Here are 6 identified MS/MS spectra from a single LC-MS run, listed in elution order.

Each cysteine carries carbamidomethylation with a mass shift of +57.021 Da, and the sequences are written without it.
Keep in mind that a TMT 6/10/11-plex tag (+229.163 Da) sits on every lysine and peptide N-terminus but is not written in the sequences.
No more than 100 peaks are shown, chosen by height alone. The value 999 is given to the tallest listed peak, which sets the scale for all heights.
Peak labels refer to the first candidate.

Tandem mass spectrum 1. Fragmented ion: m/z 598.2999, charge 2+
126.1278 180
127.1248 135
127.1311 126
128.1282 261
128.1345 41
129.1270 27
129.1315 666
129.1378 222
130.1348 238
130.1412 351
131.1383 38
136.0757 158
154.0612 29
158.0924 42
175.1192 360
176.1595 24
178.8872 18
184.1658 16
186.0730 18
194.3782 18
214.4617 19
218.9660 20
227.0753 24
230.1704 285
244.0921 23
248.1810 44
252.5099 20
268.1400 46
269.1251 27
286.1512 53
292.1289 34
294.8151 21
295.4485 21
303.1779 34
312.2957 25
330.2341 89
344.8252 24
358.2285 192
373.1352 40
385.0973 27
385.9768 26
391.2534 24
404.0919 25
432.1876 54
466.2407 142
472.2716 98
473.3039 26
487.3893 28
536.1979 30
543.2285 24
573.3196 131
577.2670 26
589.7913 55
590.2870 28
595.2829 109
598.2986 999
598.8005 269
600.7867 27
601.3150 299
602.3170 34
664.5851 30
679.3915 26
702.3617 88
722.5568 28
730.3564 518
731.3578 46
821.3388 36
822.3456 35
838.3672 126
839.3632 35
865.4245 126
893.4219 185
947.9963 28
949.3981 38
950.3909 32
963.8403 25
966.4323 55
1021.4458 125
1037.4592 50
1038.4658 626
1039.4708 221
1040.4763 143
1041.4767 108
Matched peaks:
- y1, 175.1192
- y2, 303.1779
- y3, 466.2407
- y4, 595.2829
- y6, 838.3672
- b1, 358.2285
- b2, 472.2716
- b3, 601.3150
- b4, 730.3564
- b5, 893.4219
- y1-NH3, 158.0924
- y2-NH3, 286.1512
- y4-H2O, 577.2670
- y6-NH3, 821.3388
- a1, 330.2341
- a3, 573.3196
- a4, 702.3617
- a5, 865.4245
- precursor-NH3²⁺, 589.7913
- precursor²⁺, 598.2986
- internal NQ[Deamidated], 244.0921
- internal YQ, 292.1289
- internal NQ[Deamidated]E, 373.1352
- internal NQ[Deamidated]EY, 536.1979
- imm. Y, 136.0757
- cleaved tag, 230.1704
- reporter, 126.1278
- reporter, 127.1248
- reporter, 127.1311
- reporter, 128.1282
- reporter, 128.1345
- reporter, 129.1270
- reporter, 129.1315
- reporter, 129.1378
- reporter, 130.1348
- reporter, 130.1412
- reporter, 131.1383
- precursor²⁺ M+1, 598.8005
- b3 M+1, 602.3170
- b4 M+1, 731.3578
- y6-NH3 M+1, 822.3456
- y6 M+1, 839.3632
Proposed peptide: QNQ[Deamidated]EYQR (0.99)
PTMs: deamidation on Q3
Share of listed intensity explained: 76%
Neutral mass: 1194.585 Da

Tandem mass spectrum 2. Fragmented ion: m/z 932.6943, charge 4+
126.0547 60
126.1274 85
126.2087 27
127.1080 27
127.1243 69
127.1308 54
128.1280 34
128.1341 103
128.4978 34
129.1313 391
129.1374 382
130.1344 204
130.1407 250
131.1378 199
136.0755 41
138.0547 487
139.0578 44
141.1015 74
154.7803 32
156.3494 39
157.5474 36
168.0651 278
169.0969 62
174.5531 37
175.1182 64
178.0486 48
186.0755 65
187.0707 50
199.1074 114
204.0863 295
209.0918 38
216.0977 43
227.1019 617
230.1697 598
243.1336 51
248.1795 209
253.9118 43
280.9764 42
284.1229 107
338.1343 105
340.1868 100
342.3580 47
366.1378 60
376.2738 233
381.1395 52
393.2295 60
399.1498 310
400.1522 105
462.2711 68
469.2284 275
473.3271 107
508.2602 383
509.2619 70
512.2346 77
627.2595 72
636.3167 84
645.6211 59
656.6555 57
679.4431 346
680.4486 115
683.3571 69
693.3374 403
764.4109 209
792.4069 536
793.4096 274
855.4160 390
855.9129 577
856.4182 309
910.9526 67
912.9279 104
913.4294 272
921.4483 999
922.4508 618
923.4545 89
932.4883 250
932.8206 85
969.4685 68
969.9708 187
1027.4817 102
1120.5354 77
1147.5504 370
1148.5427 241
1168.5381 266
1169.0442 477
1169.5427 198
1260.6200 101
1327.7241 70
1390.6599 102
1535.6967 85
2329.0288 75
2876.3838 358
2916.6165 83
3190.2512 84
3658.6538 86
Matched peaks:
- y1, 376.2738
- y3, 679.4431
- y13²⁺, 855.4160
- y14²⁺, 912.9279
- y15²⁺, 969.4685
- y19²⁺, 1168.5381
- b1, 393.2295
- b2, 508.2602
- b3, 636.3167
- b4, 693.3374
- b5, 792.4069
- b6, 921.4483
- b8, 1147.5504
- b9, 1260.6200
- a5, 764.4109
- internal GGT, 216.0977
- internal PAD, 284.1229
- internal PEL, 340.1868
- internal PADD, 399.1498
- internal EPEL, 469.2284
- internal PADDL, 512.2346
- internal PADDLD, 627.2595
- imm. Y, 136.0755
- cleaved tag, 230.1697
- reporter, 126.1274
- reporter, 127.1243
- reporter, 127.1308
- reporter, 128.1280
- reporter, 128.1341
- reporter, 129.1313
- reporter, 129.1374
- reporter, 130.1344
- reporter, 130.1407
- reporter, 131.1378
- internal PADD M+1, 400.1522
- b2 M+1, 509.2619
- y3 M+1, 680.4486
- b5 M+1, 793.4096
- y13²⁺ M+1, 855.9129
- y13²⁺ M+2, 856.4182
- y14²⁺ M+1, 913.4294
- b6 M+1, 922.4508
- b6 M+2, 923.4545
- y15²⁺ M+1, 969.9708
- y19²⁺ M+1, 1169.0442
- y19²⁺ M+2, 1169.5427
Proposed peptide: YDQGVEPELEPADDLDGGTEEQGEQDFRK isolated at M+3 (0.99)
PTMs: only the fixed ones
Share of listed intensity explained: 68%
Neutral mass: 3726.748 Da (M+3 peak)

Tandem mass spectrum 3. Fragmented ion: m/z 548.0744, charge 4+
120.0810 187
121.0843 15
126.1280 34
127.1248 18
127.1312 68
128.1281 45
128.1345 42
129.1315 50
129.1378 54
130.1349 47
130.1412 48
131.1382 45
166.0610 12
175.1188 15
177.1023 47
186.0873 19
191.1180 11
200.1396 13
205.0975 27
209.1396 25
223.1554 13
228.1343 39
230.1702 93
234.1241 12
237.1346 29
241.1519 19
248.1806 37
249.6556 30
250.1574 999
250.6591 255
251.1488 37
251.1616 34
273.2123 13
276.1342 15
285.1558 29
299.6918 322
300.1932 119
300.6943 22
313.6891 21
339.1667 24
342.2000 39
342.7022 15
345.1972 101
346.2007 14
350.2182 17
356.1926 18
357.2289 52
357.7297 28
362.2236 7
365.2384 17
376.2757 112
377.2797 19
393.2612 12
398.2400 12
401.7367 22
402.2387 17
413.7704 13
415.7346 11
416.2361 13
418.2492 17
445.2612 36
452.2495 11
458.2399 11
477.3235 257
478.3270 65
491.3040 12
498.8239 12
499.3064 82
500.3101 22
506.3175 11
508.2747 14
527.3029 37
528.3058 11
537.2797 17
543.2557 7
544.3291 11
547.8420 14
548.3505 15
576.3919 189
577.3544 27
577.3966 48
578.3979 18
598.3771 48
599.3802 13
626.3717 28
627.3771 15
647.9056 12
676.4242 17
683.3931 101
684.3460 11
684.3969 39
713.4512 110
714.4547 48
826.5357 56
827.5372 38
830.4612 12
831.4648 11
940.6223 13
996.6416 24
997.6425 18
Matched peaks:
- y1, 376.2757
- y2, 477.3235
- y3, 576.3919
- y4, 713.4512
- y4²⁺, 357.2289
- y5, 826.5357
- y5²⁺, 413.7704
- y7, 996.6416
- y7²⁺, 498.8239
- y10²⁺, 647.9056
- b1, 345.1972
- b3-CH4SO, 527.3029
- b4-CH4SO, 626.3717
- b5-CH4SO, 683.3931
- b6-CH4SO, 830.4612
- internal GFA, 276.1342
- internal NLG, 285.1558
- internal LHV, 350.2182
- internal ANLG, 356.1926
- internal NLGI, 398.2400
- imm. F, 120.0810
- cleaved tag, 230.1702
- reporter, 126.1280
- reporter, 127.1248
- reporter, 127.1312
- reporter, 128.1281
- reporter, 128.1345
- reporter, 129.1315
- reporter, 129.1378
- reporter, 130.1349
- reporter, 130.1412
- reporter, 131.1382
- imm. F M+1, 121.0843
- b1 M+1, 346.2007
- y4²⁺ M+1, 357.7297
- y1 M+1, 377.2797
- y2 M+1, 478.3270
- b3-CH4SO M+1, 528.3058
- y3 M+1, 577.3966
- y3 M+2, 578.3979
- b4-CH4SO M+1, 627.3771
- b5-CH4SO M+1, 684.3969
- y4 M+1, 714.4547
- y5 M+1, 827.5372
- b6-CH4SO M+1, 831.4648
- y7 M+1, 997.6425
Proposed peptide: DM[Oxidation]VVGFANLGILHVTK isolated at M+1 (0.90)
PTMs: oxidation on M2
Share of listed intensity explained: 46%
Neutral mass: 2188.268 Da (M+1 peak)

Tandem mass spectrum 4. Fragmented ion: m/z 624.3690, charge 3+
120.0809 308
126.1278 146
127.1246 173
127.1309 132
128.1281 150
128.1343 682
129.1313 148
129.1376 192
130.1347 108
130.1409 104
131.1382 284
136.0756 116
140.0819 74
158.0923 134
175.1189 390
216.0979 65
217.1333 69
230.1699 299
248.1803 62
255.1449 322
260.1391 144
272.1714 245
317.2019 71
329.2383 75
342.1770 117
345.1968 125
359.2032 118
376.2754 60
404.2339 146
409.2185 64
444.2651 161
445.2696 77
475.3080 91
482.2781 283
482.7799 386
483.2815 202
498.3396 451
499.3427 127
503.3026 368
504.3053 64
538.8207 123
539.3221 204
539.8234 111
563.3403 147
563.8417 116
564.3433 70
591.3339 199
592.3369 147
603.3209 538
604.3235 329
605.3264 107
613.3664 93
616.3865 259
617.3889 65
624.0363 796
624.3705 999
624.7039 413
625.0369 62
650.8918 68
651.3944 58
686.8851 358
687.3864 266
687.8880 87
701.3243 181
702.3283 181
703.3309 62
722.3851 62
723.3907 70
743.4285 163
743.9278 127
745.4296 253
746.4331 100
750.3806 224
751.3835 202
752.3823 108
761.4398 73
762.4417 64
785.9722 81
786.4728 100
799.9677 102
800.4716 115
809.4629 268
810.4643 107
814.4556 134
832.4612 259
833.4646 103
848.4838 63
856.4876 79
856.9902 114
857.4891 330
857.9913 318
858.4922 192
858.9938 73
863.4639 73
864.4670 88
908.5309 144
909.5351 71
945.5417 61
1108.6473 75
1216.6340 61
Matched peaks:
- y1, 175.1189
- y2, 272.1714
- y4, 498.3396
- y5, 613.3664
- y10²⁺, 563.3403
- b1, 317.2019
- b2, 404.2339
- b3, 503.3026
- b4, 616.3865
- b5, 745.4296
- b6, 832.4612
- b7, 945.5417
- b11²⁺, 686.8851
- b12²⁺, 743.4285
- b13²⁺, 799.9677
- y1-NH3, 158.0923
- y2-NH3, 255.1449
- y7-NH3, 809.4629
- y8-NH3, 908.5309
- y10-NH3, 1108.6473
- b6-H2O, 814.4556
- a3, 475.3080
- precursor³⁺, 624.0363
- cleaved tag, 230.1699
- reporter, 126.1278
- reporter, 127.1246
- reporter, 127.1309
- reporter, 128.1281
- reporter, 128.1343
- reporter, 129.1313
- reporter, 129.1376
- reporter, 130.1347
- reporter, 130.1409
- reporter, 131.1382
- y4 M+1, 499.3427
- b3 M+1, 504.3053
- y10²⁺ M+1, 563.8417
- y10²⁺ M+2, 564.3433
- b4 M+1, 617.3889
- precursor³⁺ M+1, 624.3705
- precursor³⁺ M+2, 624.7039
- precursor³⁺ M+3, 625.0369
- b11²⁺ M+1, 687.3864
- b11²⁺ M+2, 687.8880
- b12²⁺ M+1, 743.9278
- b5 M+1, 746.4331
- b13²⁺ M+1, 800.4716
- y7-NH3 M+1, 810.4643
- b6 M+1, 833.4646
- y8-NH3 M+1, 909.5351
Proposed peptide: SSVLESLVGRDLLPR isolated at M+1 (0.99)
PTMs: only the fixed ones
Share of listed intensity explained: 60%
Neutral mass: 1870.085 Da (M+1 peak)

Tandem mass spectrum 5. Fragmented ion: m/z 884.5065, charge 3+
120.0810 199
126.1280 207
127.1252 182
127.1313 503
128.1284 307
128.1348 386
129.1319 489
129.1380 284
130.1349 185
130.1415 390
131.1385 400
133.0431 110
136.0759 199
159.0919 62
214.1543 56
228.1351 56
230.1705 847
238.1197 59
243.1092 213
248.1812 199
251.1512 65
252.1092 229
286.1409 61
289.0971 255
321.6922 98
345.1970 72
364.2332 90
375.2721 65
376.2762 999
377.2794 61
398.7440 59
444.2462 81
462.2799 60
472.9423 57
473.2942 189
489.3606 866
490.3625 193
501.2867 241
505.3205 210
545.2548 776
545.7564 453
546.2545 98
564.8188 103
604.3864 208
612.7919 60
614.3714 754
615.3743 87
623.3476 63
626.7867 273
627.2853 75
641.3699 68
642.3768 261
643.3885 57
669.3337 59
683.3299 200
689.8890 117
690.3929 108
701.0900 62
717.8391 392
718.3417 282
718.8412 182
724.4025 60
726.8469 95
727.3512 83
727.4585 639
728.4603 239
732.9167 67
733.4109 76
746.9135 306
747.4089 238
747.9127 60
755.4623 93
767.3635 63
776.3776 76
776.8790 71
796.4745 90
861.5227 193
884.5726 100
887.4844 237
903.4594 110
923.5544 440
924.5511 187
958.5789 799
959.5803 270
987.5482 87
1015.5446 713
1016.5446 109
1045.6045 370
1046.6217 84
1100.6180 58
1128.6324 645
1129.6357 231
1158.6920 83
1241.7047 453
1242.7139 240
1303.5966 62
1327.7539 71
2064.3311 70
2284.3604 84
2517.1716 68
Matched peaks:
- y1, 376.2762
- y2, 489.3606
- y3, 604.3864
- y6, 861.5227
- y7, 958.5789
- y8, 1045.6045
- y9, 1158.6920
- b1, 345.1970
- b3, 501.2867
- b4, 614.3714
- b5, 727.4585
- b6, 887.4844
- b7, 1015.5446
- b8, 1128.6324
- b9, 1241.7047
- b10²⁺, 689.8890
- b11²⁺, 746.9135
- a3, 473.2942
- a7, 987.5482
- internal NL, 228.1351
- internal LH, 251.1512
- internal HN, 252.1092
- internal CQ, 289.0971
- internal LLH, 364.2332
- imm. C(cam), 133.0431
- cleaved tag, 230.1705
- reporter, 126.1280
- reporter, 127.1252
- reporter, 127.1313
- reporter, 128.1284
- reporter, 128.1348
- reporter, 129.1319
- reporter, 129.1380
- reporter, 130.1349
- reporter, 130.1415
- reporter, 131.1385
- y1 M+1, 377.2794
- y2 M+1, 490.3625
- b4 M+1, 615.3743
- b10²⁺ M+1, 690.3929
- b5 M+1, 728.4603
- b11²⁺ M+1, 747.4089
- b11²⁺ M+2, 747.9127
- y7 M+1, 959.5803
- b7 M+1, 1016.5446
- b8 M+1, 1129.6357
- b9 M+1, 1242.7139
Proposed peptide: DGVLLCQLLHNLSPGSIDLK isolated at M+1 (0.99)
PTMs: only the fixed ones
Share of listed intensity explained: 67%
Neutral mass: 2650.498 Da (M+1 peak)

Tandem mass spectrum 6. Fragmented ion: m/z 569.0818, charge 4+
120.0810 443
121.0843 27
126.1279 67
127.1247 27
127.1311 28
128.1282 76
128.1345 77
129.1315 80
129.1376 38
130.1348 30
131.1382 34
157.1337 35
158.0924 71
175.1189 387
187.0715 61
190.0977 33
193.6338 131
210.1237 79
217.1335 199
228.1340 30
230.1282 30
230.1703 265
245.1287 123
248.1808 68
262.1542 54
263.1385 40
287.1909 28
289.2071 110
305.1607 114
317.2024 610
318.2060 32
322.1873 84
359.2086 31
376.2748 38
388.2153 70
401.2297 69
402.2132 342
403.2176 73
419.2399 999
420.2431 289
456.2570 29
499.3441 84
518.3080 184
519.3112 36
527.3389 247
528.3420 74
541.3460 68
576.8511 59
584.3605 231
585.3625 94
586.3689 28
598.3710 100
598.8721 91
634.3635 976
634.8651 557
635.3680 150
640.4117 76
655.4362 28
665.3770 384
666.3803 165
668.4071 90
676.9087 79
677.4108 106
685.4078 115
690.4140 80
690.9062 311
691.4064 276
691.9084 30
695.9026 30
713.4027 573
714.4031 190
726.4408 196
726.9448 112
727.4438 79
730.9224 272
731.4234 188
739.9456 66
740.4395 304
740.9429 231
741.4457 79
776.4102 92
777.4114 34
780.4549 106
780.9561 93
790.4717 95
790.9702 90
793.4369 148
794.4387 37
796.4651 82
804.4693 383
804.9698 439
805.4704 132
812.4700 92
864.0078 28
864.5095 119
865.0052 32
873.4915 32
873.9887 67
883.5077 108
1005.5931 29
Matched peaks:
- y1, 175.1189
- y2, 322.1873
- y3, 419.2399
- y3²⁺, 210.1237
- y4, 518.3080
- y5, 665.3770
- y6, 793.4369
- y8, 1005.5931
- y12²⁺, 730.9224
- y13²⁺, 780.4549
- y15²⁺, 873.4915
- b1, 317.2024
- b3, 527.3389
- b4, 584.3605
- b5, 713.4027
- b6, 812.4700
- b7, 883.5077
- b9²⁺, 576.8511
- b10²⁺, 634.3635
- b11²⁺, 690.9062
- b12²⁺, 740.4395
- b13²⁺, 804.4693
- y1-NH3, 158.0924
- y2-NH3, 305.1607
- y3-H2O, 401.2297
- y3-NH3, 402.2132
- y6-NH3, 776.4102
- a1, 289.2071
- a3, 499.3441
- a5, 685.4078
- internal GE, 187.0715
- internal PF-CO, 217.1335
- internal VQ, 228.1340
- internal PF, 245.1287
- internal AIRD, 456.2570
- imm. F, 120.0810
- cleaved tag, 230.1703
- reporter, 126.1279
- reporter, 127.1247
- reporter, 127.1311
- reporter, 128.1282
- reporter, 128.1345
- reporter, 129.1315
- reporter, 129.1376
- reporter, 130.1348
- reporter, 131.1382
- imm. F M+1, 121.0843
- b1 M+1, 318.2060
- y3-NH3 M+1, 403.2176
- y3 M+1, 420.2431
- y4 M+1, 519.3112
- b3 M+1, 528.3420
- b4 M+1, 585.3625
- b4 M+2, 586.3689
- b10²⁺ M+1, 634.8651
- b10²⁺ M+2, 635.3680
- y5 M+1, 666.3803
- b11²⁺ M+1, 691.4064
- b11²⁺ M+2, 691.9084
- b5 M+1, 714.4031
- y12²⁺ M+1, 731.4234
- b12²⁺ M+1, 740.9429
- b12²⁺ M+2, 741.4457
- y6-NH3 M+1, 777.4114
- y13²⁺ M+1, 780.9561
- y6 M+1, 794.4387
- b13²⁺ M+1, 804.9698
- b13²⁺ M+2, 805.4704
- y15²⁺ M+1, 873.9887
Proposed peptide: SPLGEVAIRDIVQFVPFR isolated at M+1 (0.99)
PTMs: only the fixed ones
Share of listed intensity explained: 85%
Neutral mass: 2272.298 Da (M+1 peak)

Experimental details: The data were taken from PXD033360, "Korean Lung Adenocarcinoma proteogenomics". The biological material was derived from Homo sapiens. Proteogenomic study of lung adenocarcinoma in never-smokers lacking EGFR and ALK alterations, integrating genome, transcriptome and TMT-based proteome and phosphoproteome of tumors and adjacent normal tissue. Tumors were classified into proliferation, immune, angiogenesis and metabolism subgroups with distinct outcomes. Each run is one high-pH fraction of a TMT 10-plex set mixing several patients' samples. Recorded for this sample: material: lung tissue; clinical group: never-smoker lung adenocarcinoma without EGFR or ALK alteration; extract: tryptic peptides, high-pH reversed-phase fraction, global proteome; fraction: 22. Digestion: trypsin. Spectra were recorded on Q Exactive using HCD fragmentation.